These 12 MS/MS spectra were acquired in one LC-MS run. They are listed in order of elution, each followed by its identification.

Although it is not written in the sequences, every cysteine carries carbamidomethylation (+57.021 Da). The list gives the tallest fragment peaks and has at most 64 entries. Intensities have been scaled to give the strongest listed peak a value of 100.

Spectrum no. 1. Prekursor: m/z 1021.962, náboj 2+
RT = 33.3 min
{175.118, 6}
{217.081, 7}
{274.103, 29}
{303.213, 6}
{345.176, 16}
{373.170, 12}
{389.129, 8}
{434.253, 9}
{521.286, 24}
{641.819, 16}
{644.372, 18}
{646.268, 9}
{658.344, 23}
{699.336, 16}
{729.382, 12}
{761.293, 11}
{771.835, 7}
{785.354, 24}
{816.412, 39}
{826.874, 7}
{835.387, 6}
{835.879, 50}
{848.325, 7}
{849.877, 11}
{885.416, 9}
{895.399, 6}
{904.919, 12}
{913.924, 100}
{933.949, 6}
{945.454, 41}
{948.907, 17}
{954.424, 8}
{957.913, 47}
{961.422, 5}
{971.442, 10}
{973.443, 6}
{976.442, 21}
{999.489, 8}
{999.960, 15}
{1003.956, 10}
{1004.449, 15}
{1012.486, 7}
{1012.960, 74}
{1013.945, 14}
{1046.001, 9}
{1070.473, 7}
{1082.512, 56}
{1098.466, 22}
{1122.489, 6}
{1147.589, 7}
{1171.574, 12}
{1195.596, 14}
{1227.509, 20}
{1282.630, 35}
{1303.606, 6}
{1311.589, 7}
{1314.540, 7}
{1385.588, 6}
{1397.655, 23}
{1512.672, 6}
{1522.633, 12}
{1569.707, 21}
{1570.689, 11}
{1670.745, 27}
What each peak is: [(217.081, "b2"), (274.103, "b3"), (303.213, "y2"), (345.176, "a4"), (373.170, "b4"), (389.129, "internal TGN(deam)D"), (434.253, "y3"), (521.286, "y4"), (641.819, "y11++"), (646.268, "b7"), (658.344, "y5"), (699.336, "y12++"), (729.382, "y6"), (761.293, "b8"), (785.354, "y14++"), (816.412, "y7"), (826.874, "y15-H2O++"), (835.879, "y15++"), (848.325, "b9"), (885.416, "y16++"), (904.919, "y17-H2O++"), (913.924, "y17++"), (945.454, "y8"), (948.907, "b18++"), (971.442, "y18++"), (1012.960, "precursor-H2O++"), (1070.473, "a11"), (1082.512, "y9"), (1098.466, "b11"), (1195.596, "y10"), (1227.509, "b12"), (1282.630, "y11"), (1314.540, "b13"), (1385.588, "b14"), (1397.655, "y12"), (1512.672, "y13"), (1522.633, "b15"), (1569.707, "y14"), (1670.745, "y15")]
Best match: TDGVTGN(deam)DSLHESAHSMRK
Posterior probability: 99%
Intensity explained: 76%; Organism: Homo sapiens

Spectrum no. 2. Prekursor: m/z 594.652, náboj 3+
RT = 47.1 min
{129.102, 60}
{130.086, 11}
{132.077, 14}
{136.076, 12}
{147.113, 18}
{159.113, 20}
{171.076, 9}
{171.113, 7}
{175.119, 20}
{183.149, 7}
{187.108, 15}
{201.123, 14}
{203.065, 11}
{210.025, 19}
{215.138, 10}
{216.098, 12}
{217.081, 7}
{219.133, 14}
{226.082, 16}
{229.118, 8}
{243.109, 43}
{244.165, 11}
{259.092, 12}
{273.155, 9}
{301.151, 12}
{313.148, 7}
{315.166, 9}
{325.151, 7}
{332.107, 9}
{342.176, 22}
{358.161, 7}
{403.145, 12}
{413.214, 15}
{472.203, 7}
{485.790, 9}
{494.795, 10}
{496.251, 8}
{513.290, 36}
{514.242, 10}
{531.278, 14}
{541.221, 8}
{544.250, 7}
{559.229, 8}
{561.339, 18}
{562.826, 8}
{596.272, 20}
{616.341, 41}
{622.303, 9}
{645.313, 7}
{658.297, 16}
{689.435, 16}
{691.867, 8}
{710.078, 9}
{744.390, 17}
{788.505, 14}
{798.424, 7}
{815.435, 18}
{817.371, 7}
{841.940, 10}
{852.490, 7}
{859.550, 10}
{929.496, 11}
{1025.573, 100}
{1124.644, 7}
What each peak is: [(159.113, "a2"), (175.119, "y1"), (187.108, "b2"), (273.155, "a4"), (301.151, "b4"), (358.161, "internal VEE"), (513.290, "y9++"), (562.826, "y10++"), (616.341, "y5"), (658.297, "b7"), (691.867, "y12++"), (798.424, "y15++"), (815.435, "y7"), (841.940, "y16++"), (1025.573, "y9"), (1124.644, "y10")]
Best match: VSGGVEEVPLAQPESKR
Posterior probability: 99%
Intensity explained: 35%; Organism: Homo sapiens

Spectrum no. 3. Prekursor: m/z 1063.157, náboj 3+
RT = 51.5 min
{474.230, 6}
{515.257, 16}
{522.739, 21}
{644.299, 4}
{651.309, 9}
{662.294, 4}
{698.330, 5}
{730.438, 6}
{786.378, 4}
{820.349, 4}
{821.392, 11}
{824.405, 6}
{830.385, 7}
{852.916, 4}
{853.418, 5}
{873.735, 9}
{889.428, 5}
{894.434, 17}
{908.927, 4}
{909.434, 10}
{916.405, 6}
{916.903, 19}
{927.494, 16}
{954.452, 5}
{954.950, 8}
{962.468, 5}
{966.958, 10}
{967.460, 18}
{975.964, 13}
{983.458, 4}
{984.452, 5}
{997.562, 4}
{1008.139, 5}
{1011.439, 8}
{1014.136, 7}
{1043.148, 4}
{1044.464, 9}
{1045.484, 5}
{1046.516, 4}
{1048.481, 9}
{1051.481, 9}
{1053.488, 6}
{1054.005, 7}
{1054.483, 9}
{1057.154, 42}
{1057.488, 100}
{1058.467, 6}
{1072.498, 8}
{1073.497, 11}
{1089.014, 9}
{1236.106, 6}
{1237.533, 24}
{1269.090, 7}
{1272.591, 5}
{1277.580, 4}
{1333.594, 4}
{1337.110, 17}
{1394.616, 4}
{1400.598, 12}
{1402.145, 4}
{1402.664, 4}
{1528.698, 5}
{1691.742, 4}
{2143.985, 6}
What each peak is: [(515.257, "b5"), (522.739, "b9++"), (644.299, "b6"), (651.309, "y5"), (698.330, "b12++"), (821.392, "b14-H2O++"), (830.385, "b14++"), (894.434, "b15++"), (966.958, "b16-H2O++"), (967.460, "b16-NH3++"), (975.964, "b16++"), (1011.439, "y9"), (1044.464, "b9"), (1057.154, "precursor-H2O+++"), (1057.488, "precursor-NH3+++"), (1072.498, "y18++"), (1089.014, "b18++"), (1237.533, "y11"), (1269.090, "b22++"), (1272.591, "y21++"), (1333.594, "b23++"), (1337.110, "y22++"), (1394.616, "y23++"), (1400.598, "y12"), (1402.664, "b24-H2O++"), (1528.698, "y13"), (1691.742, "y14"), (2143.985, "y18")]
Best match: SVGRDEREDITHTYKYPEGSSEEREAF
Posterior probability: 90%
Intensity explained: 63%; Organism: Homo sapiens

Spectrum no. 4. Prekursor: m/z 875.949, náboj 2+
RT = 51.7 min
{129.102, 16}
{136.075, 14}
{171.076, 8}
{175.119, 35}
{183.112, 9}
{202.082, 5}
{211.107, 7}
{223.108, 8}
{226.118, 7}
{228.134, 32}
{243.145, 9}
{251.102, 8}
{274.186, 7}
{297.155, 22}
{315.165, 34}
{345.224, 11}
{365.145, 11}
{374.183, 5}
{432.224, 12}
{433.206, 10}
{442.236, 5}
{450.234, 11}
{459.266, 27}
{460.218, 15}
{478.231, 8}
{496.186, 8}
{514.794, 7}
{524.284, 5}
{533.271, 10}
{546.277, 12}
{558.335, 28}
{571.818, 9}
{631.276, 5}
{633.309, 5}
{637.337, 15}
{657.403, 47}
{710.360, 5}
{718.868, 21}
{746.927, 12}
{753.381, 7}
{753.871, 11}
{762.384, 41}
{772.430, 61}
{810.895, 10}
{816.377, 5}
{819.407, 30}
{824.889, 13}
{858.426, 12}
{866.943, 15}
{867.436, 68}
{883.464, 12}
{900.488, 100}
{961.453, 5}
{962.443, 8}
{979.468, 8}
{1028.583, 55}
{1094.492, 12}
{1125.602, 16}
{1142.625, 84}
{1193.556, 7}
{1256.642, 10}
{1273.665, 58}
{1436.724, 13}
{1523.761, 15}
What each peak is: [(136.075, "imm(Y)"), (175.119, "y1"), (202.082, "internal NS"), (211.107, "b2-NH3"), (223.108, "internal SY-CO"), (228.134, "b2"), (243.145, "internal NK"), (251.102, "internal SY"), (274.186, "y2"), (297.155, "b3-H2O"), (315.165, "b3"), (345.224, "y3"), (365.145, "internal NSY"), (374.183, "internal MNK"), (442.236, "y4-NH3"), (450.234, "a4"), (459.266, "y4"), (460.218, "b4-H2O"), (478.231, "b4"), (496.186, "internal NSYM"), (514.794, "y9++"), (558.335, "y5"), (571.818, "y10++"), (637.337, "y11++"), (657.403, "y6"), (710.360, "y12-NH3++"), (718.868, "y12++"), (753.381, "y13-H2O++"), (753.871, "y13-NH3++"), (762.384, "y13++"), (772.430, "y7"), (810.895, "y14-NH3++"), (819.407, "y14++"), (866.943, "precursor-H2O++"), (867.436, "precursor-NH3++"), (883.464, "y8-NH3"), (900.488, "y8"), (961.453, "b8-H2O"), (962.443, "b8-NH3"), (979.468, "b8"), (1028.583, "y9"), (1094.492, "b9"), (1125.602, "y10-NH3"), (1142.625, "y10"), (1193.556, "b10"), (1256.642, "y11-NH3"), (1273.665, "y11"), (1436.724, "y12"), (1523.761, "y13")]
Best match: LNSYMNKQDVVNAVR
Posterior probability: 99%
Intensity explained: 88%; Organism: Homo sapiens

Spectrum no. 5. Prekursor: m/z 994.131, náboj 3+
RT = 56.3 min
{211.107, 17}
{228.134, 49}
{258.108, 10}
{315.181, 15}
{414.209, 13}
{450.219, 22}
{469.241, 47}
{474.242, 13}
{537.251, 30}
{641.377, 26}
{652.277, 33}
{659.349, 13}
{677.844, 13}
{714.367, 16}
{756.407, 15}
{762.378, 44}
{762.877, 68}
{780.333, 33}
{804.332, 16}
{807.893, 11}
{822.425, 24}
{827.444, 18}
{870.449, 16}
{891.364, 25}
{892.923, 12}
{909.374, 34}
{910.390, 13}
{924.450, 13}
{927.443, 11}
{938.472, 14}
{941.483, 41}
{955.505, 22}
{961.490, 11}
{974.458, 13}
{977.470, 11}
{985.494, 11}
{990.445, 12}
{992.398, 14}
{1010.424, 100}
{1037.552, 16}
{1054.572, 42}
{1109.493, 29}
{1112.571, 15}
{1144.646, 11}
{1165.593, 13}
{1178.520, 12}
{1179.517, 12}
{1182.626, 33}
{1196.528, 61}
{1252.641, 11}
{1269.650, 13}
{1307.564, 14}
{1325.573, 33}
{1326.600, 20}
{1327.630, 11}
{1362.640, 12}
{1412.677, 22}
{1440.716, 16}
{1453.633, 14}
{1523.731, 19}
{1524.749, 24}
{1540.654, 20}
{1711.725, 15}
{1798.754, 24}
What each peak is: [(211.107, "b2-NH3"), (228.134, "b2"), (258.108, "internal QE"), (315.181, "internal WK"), (414.209, "b3"), (450.219, "y4"), (537.251, "y5"), (641.377, "b5"), (652.277, "y6"), (756.407, "b6"), (780.333, "y7"), (870.449, "b7"), (891.364, "y8-H2O"), (892.923, "b16++"), (909.374, "y8"), (924.450, "b8-NH3"), (927.443, "b17-H2O++"), (941.483, "b8"), (977.470, "b18-NH3++"), (1010.424, "y9"), (1037.552, "b9-NH3"), (1054.572, "b9"), (1109.493, "y10"), (1165.593, "b10-NH3"), (1178.520, "y11-H2O"), (1179.517, "y11-NH3"), (1182.626, "b10"), (1196.528, "y11"), (1252.641, "b11-NH3"), (1269.650, "b11"), (1307.564, "y12-H2O"), (1325.573, "y12"), (1440.716, "b13"), (1453.633, "y13"), (1540.654, "y14"), (1711.725, "y16"), (1798.754, "y17")]
Best match: VQWKVDNALQSGNSQESVTEQDSKDST
Posterior probability: 99%
Intensity explained: 63%

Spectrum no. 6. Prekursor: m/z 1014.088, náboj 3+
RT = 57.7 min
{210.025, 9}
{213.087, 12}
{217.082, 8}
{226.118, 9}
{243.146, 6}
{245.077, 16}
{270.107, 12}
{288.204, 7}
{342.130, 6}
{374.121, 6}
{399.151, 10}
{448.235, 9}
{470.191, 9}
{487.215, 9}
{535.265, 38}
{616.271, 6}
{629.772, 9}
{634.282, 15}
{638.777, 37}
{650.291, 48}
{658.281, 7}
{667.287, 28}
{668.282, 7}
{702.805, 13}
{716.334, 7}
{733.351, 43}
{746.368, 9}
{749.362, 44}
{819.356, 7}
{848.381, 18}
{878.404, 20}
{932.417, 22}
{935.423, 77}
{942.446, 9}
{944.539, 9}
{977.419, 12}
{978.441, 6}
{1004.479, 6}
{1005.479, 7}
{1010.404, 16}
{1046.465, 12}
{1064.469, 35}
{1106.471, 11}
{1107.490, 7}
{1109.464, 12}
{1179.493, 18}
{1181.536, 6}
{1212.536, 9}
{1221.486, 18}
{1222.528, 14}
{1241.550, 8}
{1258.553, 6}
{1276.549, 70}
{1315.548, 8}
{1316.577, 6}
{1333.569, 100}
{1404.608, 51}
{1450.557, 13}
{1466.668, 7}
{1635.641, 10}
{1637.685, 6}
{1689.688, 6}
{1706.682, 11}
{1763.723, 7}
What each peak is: [(213.087, "internal PD"), (217.082, "a2"), (226.118, "internal AGP"), (243.146, "internal NK"), (245.077, "b2"), (270.107, "internal GPD"), (288.204, "y2"), (342.130, "internal PDE"), (374.121, "internal DEE"), (399.151, "internal GPDE"), (448.235, "y3"), (470.191, "b4-NH3"), (487.215, "b4"), (535.265, "y4"), (616.271, "b5-H2O"), (629.772, "y11-H2O++"), (634.282, "b5"), (638.777, "y11++"), (650.291, "y5"), (658.281, "y12-H2O++"), (667.287, "y12++"), (702.805, "y13++"), (733.351, "b6"), (749.362, "y6"), (848.381, "b7"), (878.404, "y7"), (935.423, "y8"), (977.419, "b8"), (1046.465, "y9-H2O"), (1064.469, "y9"), (1106.471, "b9"), (1179.493, "y10"), (1221.486, "b10"), (1276.549, "y11"), (1315.548, "y12-H2O"), (1333.569, "y12"), (1404.608, "y13"), (1450.557, "b13"), (1635.641, "b15"), (1706.682, "b16")]
Best match: DENKFVDEEDGGDGQAGPDEGEVDSCLR at M+1
Posterior probability: 90%
Intensity explained: 81%; Organism: Homo sapiens

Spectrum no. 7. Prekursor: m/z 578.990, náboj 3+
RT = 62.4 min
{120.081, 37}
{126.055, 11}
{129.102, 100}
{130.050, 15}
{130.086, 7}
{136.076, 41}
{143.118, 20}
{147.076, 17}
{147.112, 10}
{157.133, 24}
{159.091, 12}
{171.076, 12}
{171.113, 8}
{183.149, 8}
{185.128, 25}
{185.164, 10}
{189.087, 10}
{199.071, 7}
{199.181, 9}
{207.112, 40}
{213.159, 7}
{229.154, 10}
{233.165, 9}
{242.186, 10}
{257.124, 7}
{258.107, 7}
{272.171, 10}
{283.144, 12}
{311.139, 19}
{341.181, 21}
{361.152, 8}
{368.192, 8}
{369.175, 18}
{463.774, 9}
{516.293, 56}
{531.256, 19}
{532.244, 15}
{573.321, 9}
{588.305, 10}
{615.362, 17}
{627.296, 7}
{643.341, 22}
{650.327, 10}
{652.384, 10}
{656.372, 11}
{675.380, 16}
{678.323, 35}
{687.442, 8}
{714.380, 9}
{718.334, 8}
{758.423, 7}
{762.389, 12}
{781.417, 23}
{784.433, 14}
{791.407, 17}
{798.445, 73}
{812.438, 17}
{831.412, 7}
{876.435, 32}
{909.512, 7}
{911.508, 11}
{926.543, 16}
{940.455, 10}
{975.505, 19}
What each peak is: [(120.081, "imm(F)"), (130.050, "y1-NH3"), (136.076, "imm(Y)"), (147.076, "y1"), (199.071, "b2-NH3"), (257.124, "y2-H2O"), (258.107, "y2-NH3"), (368.192, "b4-H2O"), (369.175, "b4-NH3"), (463.774, "y8++"), (531.256, "b5-H2O"), (532.244, "b5-NH3"), (588.305, "y5"), (675.380, "y11++"), (678.323, "b6-H2O"), (781.417, "y7-NH3"), (791.407, "b7-H2O"), (798.445, "y7"), (909.512, "y8-NH3"), (926.543, "y8")]
Best match: QSGLYFIKPLKANQQ
Posterior probability: 90%
Intensity explained: 36%; Organism: Homo sapiens

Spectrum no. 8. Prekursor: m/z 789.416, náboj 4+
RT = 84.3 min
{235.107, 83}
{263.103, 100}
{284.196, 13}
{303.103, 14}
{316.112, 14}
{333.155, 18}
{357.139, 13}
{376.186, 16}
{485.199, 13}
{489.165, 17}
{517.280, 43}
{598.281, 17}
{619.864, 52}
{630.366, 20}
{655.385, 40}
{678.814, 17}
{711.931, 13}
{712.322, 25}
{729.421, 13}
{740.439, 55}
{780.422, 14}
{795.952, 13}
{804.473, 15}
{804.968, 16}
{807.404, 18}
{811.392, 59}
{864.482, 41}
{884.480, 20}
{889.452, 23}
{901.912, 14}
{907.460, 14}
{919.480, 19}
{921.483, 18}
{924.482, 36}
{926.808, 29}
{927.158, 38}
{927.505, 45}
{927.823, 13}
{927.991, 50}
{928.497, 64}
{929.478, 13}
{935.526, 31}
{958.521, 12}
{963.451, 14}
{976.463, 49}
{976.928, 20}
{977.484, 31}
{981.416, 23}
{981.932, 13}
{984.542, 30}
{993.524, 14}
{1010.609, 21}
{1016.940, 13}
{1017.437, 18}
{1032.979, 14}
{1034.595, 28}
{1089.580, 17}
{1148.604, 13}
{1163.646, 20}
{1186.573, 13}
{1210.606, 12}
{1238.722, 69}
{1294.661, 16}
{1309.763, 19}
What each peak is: [(235.107, "a2"), (263.103, "b2"), (357.139, "internal PGSD"), (376.186, "b3"), (485.199, "internal PGSDQ"), (598.281, "internal PGSDQL"), (619.864, "y12++"), (655.385, "y13++"), (711.931, "y14++"), (740.439, "y15++"), (795.952, "y16-NH3++"), (804.473, "y16++"), (804.968, "y16++ 13C"), (884.480, "y17++"), (919.480, "y18-NH3++"), (926.808, "y27+++"), (927.991, "y18++"), (928.497, "y18++ 13C"), (984.542, "y19++"), (1186.573, "b11"), (1238.722, "y12"), (1309.763, "y13")]
Best match: DFIPGSDQLNVISCQGLAPSQGRPGLSLVK at M+1
Posterior probability: 90%
Intensity explained: 45%; Organism: Homo sapiens

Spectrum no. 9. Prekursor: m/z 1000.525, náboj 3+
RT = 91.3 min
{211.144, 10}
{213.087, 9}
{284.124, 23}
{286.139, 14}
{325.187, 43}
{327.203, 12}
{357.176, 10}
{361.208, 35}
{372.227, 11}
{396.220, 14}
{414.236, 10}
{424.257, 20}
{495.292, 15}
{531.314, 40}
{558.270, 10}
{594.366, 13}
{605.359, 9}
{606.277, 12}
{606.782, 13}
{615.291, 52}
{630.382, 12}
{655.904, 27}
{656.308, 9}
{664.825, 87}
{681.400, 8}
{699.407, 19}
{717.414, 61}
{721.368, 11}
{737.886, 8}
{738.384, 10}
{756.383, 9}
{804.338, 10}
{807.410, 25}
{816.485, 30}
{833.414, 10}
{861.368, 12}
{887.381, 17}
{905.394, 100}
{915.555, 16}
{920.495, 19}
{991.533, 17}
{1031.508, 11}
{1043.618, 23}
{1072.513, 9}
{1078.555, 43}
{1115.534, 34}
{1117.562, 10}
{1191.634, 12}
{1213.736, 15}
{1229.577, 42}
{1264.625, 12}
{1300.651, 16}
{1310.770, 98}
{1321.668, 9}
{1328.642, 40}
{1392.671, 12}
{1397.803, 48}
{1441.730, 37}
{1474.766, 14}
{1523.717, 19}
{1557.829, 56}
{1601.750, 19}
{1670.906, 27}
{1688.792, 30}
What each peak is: [(211.144, "internal PL"), (325.187, "internal PLN"), (327.203, "internal LNV"), (361.208, "y3"), (414.236, "internal QVVS"), (424.257, "internal PLNV"), (495.292, "internal PGIQV"), (531.314, "y5"), (558.270, "b10++"), (606.782, "b11-NH3++"), (615.291, "b11++"), (630.382, "y6"), (656.308, "b12-NH3++"), (664.825, "b12++"), (699.407, "y14++"), (717.414, "y7"), (721.368, "b13++"), (816.485, "y8"), (887.381, "b8-H2O"), (905.394, "b8"), (915.555, "y9"), (1043.618, "y10"), (1115.534, "b10"), (1229.577, "b11"), (1300.651, "a12"), (1310.770, "y13"), (1328.642, "b12"), (1397.803, "y14"), (1441.730, "b13"), (1557.829, "y15"), (1601.750, "b14"), (1670.906, "y16"), (1688.792, "b15")]
Best match: SDTQRDTTPLNVLCSPGIQVVSVGIKDV at M+1
Posterior probability: 90%
Intensity explained: 71%; Organism: Homo sapiens

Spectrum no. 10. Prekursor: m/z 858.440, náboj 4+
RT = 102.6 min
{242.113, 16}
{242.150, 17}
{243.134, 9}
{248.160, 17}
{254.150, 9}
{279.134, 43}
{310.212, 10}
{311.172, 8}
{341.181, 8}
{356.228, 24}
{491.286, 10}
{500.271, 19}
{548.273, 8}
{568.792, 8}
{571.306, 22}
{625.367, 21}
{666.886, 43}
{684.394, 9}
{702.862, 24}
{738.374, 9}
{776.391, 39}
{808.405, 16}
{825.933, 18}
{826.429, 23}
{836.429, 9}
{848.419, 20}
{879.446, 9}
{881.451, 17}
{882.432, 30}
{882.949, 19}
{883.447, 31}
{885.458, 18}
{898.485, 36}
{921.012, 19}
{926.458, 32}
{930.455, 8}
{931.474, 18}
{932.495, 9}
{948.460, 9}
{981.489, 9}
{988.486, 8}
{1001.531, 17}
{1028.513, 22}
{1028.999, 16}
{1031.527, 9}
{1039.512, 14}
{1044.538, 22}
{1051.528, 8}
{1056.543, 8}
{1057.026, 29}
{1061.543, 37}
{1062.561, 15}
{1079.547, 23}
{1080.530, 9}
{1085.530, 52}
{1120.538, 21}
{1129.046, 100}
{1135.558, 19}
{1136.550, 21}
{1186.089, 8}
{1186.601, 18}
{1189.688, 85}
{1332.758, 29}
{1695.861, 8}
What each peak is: [(248.160, "y2"), (310.212, "b3-H2O"), (571.306, "b5"), (684.394, "b6"), (702.862, "y12++"), (776.391, "y13++"), (825.933, "y14++"), (826.429, "y14++ 13C"), (881.451, "b8-NH3"), (882.949, "y15++"), (883.447, "y15++ 13C"), (898.485, "b8"), (926.458, "y16++"), (1028.513, "y18++"), (1044.538, "b9-NH3"), (1057.026, "y19++"), (1061.543, "b9"), (1085.530, "y20++"), (1120.538, "y21-NH3++"), (1129.046, "y21++")]
Best match: LITNEIVDYISGGGFSNVFPRPSYQEEAVTK
Posterior probability: 90%
Intensity explained: 44%; Organism: Homo sapiens

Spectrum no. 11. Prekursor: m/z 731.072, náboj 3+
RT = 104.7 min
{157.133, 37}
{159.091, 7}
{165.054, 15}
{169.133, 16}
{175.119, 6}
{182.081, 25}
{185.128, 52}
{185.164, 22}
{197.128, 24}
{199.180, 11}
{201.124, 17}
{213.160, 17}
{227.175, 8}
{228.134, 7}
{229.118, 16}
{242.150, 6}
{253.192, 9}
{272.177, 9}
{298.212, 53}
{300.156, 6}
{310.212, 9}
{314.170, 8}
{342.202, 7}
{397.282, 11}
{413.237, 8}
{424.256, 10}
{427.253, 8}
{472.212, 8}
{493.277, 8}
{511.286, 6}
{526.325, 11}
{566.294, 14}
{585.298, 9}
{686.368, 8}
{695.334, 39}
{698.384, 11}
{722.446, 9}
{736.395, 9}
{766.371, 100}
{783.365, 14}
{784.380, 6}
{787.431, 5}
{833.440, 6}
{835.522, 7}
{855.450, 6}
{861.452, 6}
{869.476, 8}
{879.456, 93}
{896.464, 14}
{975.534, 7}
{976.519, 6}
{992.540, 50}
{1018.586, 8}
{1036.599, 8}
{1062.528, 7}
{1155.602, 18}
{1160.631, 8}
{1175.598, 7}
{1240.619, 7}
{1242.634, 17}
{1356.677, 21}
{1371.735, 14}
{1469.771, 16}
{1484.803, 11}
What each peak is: [(157.133, "a2"), (169.133, "internal PV-CO"), (182.081, "y1"), (185.128, "b2"), (185.164, "internal LV-CO"), (197.128, "internal PV"), (199.180, "internal LL-CO"), (201.124, "internal VE-CO"), (213.160, "internal LV"), (227.175, "internal LL"), (228.134, "internal IN"), (229.118, "internal VE"), (298.212, "b3"), (310.212, "internal PVI"), (314.170, "internal LAE"), (342.202, "internal LVE"), (397.282, "b4"), (424.256, "internal PVIN"), (427.253, "internal LLAE"), (472.212, "internal AERD"), (511.286, "internal PVINS"), (526.325, "b5"), (566.294, "y4"), (695.334, "y5"), (722.446, "b7"), (766.371, "y6"), (833.440, "y14++"), (835.522, "b8"), (861.452, "y7-H2O"), (879.456, "y7"), (992.540, "y8"), (1018.586, "b10-H2O"), (1036.599, "b10"), (1155.602, "y9"), (1242.634, "y10"), (1356.677, "y11"), (1469.771, "y12")]
Best match: ALLVEPVINSYLLAERDLY
Posterior probability: 99%
Intensity explained: 77%; Organism: Homo sapiens

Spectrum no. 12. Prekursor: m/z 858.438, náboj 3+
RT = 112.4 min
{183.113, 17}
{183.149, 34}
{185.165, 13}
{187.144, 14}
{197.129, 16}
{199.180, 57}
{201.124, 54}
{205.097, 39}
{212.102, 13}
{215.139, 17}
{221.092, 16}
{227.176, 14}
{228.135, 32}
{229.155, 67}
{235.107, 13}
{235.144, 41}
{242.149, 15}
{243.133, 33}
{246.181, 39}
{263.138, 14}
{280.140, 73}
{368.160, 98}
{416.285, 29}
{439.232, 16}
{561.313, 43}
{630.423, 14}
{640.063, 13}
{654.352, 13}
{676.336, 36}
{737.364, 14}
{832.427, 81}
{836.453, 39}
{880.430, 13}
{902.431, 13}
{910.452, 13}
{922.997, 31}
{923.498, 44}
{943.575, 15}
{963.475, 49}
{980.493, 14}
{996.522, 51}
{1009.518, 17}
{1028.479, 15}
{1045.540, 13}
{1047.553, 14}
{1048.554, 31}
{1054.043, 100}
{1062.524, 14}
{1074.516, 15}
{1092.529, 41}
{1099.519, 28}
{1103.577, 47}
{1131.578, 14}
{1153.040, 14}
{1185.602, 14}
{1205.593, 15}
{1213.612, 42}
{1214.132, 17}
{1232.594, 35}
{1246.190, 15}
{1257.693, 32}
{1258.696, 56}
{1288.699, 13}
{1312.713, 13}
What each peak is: [(205.097, "b2"), (229.155, "y2-NH3"), (246.181, "y2"), (368.160, "b3"), (416.285, "y4"), (630.423, "y6"), (922.997, "y17++"), (923.498, "y17++ 13C"), (943.575, "y9"), (996.522, "y18++"), (1045.540, "y19-NH3++"), (1054.043, "y19++"), (1099.519, "b20-NH3++"), (1103.577, "y20++"), (1213.612, "y22++")]
Best match: FGYVDFESAEDLEKALELTGLKV
Posterior probability: 90%
Intensity explained: 35%; Organism: Homo sapiens

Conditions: Species of origin: Homo sapiens. The sample: material: lung tissue; clinical group: adjacent non-malignant lung tissue; method: nanoLC-MS/MS, Q Exactive Plus, data-dependent, label-free. Fragmentation mode: HCD.